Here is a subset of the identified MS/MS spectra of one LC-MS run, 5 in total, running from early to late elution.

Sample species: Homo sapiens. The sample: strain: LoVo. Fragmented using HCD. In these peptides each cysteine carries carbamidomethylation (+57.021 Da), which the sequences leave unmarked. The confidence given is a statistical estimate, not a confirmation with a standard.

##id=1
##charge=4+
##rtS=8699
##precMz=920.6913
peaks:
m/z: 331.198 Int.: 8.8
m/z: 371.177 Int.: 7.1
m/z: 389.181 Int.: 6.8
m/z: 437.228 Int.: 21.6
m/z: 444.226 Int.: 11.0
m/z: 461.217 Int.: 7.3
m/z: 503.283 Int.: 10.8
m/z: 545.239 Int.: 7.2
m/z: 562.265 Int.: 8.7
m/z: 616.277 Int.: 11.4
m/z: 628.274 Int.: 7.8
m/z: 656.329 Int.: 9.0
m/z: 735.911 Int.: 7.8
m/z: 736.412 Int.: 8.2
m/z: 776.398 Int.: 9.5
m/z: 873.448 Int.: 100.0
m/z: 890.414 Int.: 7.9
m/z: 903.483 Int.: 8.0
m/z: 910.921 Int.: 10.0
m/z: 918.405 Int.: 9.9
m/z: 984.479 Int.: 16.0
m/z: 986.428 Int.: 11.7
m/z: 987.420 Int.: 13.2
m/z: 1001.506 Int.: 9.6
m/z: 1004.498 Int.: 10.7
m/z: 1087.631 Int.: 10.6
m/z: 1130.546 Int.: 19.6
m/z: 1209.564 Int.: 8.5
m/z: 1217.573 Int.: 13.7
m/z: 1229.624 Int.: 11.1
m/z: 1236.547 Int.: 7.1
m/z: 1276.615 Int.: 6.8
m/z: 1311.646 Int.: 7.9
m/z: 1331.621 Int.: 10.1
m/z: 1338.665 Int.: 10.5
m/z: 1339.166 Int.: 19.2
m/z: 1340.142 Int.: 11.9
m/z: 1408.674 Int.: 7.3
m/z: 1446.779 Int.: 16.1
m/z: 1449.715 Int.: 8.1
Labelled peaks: 503.283 -> y4; 776.398 -> y6; 873.448 -> y7; 437.228 -> y7++; 1001.506 -> y8; 1130.546 -> y9; 1229.624 -> y10; 1338.665 -> y22++; 562.265 -> b5; 1340.142 -> b23++; 984.479 -> y8-NH3; 545.239 -> b5-NH3; 616.277 -> b6-NH3; 986.428 -> b9-H2O; 987.420 -> b9-NH3; 1217.573 -> b21-NH3++; 1331.621 -> b23-NH3++; 371.177 -> PCI internal; 628.274 -> PCIQE internal; 1339.166 -> y22++ iso1
Assignment: QASFQAQNEPLTQKPHQQEMEVEQPCIQEVK
Probability correct: 90%
Modifications: only the fixed ones | Source protein: SR-related and CTD-associated factor 4 (SCAF4, O95104) | Species: Homo sapiens | Measured neutral mass: 3678.736 Da

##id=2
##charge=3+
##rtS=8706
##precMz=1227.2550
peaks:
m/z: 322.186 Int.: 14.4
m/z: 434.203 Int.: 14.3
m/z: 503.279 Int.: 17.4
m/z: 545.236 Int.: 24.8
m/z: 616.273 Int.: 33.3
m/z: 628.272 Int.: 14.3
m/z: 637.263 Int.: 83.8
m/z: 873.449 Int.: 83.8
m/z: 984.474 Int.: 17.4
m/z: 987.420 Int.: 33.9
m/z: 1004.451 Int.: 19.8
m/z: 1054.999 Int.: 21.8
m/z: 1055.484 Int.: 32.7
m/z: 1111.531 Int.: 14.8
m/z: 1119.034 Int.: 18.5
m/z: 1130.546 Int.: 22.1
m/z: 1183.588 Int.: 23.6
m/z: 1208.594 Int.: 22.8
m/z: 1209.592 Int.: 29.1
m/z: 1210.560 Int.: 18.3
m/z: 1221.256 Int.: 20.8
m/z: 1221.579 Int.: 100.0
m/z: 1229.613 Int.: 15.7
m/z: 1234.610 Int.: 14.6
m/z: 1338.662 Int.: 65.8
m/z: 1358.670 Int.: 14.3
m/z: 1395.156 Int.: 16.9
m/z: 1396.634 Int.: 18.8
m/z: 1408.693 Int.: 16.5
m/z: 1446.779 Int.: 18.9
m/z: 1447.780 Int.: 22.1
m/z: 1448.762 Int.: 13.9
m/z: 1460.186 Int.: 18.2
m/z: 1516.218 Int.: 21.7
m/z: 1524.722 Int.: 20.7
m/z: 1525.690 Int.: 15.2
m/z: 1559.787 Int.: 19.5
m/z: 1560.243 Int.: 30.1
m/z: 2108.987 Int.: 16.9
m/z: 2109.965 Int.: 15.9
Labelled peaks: 503.279 -> y4; 873.449 -> y7; 1130.546 -> y9; 1229.613 -> y10; 1358.670 -> y11; 2108.987 -> y17; 1054.999 -> y17++; 1119.034 -> y18++; 1338.662 -> y22++; 1460.186 -> y24++; 434.203 -> b4; 1004.451 -> b9; 984.474 -> y8-NH3; 545.236 -> b5-NH3; 616.273 -> b6-NH3; 987.420 -> b9-NH3; 1395.156 -> b24-H2O++; 1221.256 -> parent-H2O+++; 1221.579 -> parent-NH3+++; 628.272 -> PCIQE internal
Assignment: QASFQAQNEPLTQKPHQQEMEVEQPCIQEVK
Probability correct: 90%
Modifications: only the fixed ones | Source protein: SR-related and CTD-associated factor 4 (SCAF4, O95104) | Species: Homo sapiens | Measured neutral mass: 3678.743 Da

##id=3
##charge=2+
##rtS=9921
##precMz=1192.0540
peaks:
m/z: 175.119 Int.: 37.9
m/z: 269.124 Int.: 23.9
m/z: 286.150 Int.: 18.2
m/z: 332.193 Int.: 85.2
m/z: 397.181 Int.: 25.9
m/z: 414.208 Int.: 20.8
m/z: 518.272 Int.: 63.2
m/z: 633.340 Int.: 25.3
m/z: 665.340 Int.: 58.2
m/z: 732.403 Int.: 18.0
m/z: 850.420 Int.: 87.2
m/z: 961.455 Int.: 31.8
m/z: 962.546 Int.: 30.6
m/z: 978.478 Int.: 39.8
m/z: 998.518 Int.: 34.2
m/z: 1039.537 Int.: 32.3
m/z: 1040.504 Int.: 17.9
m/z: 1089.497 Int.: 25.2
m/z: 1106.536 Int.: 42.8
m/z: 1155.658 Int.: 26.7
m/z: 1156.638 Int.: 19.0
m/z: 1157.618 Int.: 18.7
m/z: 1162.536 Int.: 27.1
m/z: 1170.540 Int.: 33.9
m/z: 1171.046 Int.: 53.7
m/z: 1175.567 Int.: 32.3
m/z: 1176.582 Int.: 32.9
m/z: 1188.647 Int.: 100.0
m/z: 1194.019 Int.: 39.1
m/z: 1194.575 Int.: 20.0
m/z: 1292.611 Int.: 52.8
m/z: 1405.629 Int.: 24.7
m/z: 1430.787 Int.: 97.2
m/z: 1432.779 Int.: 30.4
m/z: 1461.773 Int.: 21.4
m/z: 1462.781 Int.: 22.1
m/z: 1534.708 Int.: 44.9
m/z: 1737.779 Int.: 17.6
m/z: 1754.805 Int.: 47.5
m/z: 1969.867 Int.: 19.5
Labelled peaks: 332.193 -> y3; 518.272 -> y4; 665.340 -> y5; 850.420 -> y7; 978.478 -> y8; 1106.536 -> y9; 1292.611 -> y10; 1534.708 -> y12; 1754.805 -> y14; 286.150 -> b2; 414.208 -> b3; 1405.629 -> b11; 961.455 -> y8-NH3; 1089.497 -> y9-NH3; 1737.779 -> y14-NH3; 269.124 -> b2-NH3; 397.181 -> b3-NH3
Assignment: [+43.0058]-KNQSQGYNQWQQGQFWGQK
Probability correct: 99%
Modifications: carbamylation on the N-terminus | Source protein: Heterogeneous nuclear ribonucleoprotein U (HNRNPU, Q00839) | Species: Homo sapiens | Measured neutral mass: 2382.093 Da

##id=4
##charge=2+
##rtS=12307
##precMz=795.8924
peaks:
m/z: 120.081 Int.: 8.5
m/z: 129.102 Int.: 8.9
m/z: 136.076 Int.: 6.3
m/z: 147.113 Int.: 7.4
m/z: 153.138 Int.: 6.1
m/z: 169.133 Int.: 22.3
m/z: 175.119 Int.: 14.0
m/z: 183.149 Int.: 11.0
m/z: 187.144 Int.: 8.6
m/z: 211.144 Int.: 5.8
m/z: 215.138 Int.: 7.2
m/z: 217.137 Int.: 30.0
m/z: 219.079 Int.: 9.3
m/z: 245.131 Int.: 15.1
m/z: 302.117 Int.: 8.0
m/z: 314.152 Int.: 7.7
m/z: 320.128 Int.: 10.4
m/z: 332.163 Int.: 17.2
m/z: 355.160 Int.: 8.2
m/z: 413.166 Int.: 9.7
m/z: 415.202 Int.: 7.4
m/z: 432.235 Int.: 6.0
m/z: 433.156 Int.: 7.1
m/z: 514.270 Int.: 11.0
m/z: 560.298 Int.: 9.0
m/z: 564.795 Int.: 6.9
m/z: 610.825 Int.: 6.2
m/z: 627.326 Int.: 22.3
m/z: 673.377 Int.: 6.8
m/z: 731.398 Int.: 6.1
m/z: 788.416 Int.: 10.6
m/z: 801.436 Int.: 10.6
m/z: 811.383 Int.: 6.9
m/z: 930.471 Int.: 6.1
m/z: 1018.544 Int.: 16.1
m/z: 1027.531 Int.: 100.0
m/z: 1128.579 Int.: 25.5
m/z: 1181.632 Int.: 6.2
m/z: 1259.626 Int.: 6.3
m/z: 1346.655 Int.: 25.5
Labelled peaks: 175.119 -> y1; 432.235 -> y3; 560.298 -> y4; 673.377 -> y5; 801.436 -> y6; 930.471 -> y7; 1027.531 -> y8; 514.270 -> y8++; 1128.579 -> y9; 564.795 -> y9++; 1259.626 -> y10; 1346.655 -> y11; 245.131 -> b2; 332.163 -> b3; 314.152 -> b3-H2O; 217.137 -> a2; 219.079 -> MS internal; 302.117 -> SMT-H2O internal; 320.128 -> SMT internal; 355.160 -> PEQ internal
Assignment: IMSMTPEQLQAWR
Probability correct: 99%
Modifications: none | Source protein: Splicing factor 3B subunit 1 (SF3B1, O75533) | Species: Homo sapiens | Measured neutral mass: 1589.770 Da

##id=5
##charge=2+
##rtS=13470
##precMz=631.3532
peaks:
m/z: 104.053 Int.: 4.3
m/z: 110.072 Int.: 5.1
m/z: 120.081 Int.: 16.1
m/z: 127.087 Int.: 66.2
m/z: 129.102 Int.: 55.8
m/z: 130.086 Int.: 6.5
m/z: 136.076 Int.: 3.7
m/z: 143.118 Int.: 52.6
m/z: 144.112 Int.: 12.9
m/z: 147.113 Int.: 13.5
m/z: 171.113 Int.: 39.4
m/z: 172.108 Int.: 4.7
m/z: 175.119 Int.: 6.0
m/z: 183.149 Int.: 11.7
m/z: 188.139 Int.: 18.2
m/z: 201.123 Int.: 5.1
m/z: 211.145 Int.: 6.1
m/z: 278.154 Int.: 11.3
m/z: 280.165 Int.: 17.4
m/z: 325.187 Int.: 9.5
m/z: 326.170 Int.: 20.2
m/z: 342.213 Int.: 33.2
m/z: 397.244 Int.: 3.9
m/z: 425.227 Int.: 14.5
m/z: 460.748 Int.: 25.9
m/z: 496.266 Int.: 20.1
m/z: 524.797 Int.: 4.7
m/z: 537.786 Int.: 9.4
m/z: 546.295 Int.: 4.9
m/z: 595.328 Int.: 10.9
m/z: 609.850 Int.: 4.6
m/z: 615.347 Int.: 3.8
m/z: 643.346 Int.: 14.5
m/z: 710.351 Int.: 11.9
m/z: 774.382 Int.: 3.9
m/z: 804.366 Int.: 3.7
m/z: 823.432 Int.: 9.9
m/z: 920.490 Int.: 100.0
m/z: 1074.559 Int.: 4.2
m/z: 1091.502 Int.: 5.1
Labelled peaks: 147.113 -> y1; 278.154 -> y2; 425.227 -> y3; 496.266 -> y4; 595.328 -> y5; 710.351 -> y6; 823.432 -> y7; 920.490 -> y8; 460.748 -> y8++; 524.797 -> y9++; 342.213 -> b3; 129.102 -> y1-H2O; 130.086 -> y1-NH3; 325.187 -> b3-NH3; 143.118 -> VA-CO internal; 171.113 -> VA internal; 183.149 -> PL-CO internal; 211.145 -> PL internal; 326.170 -> PLD internal; 643.346 -> PLDVAF internal; 104.053 -> M immonium; 120.081 -> F immonium
Assignment: [+43.0058]-GLKPLDVAFMK
Probability correct: 95%
Modifications: carbamylation on the N-terminus | Source protein: Septin-2 (SEPTIN2, Q15019) | Species: Homo sapiens | Measured neutral mass: 1260.692 Da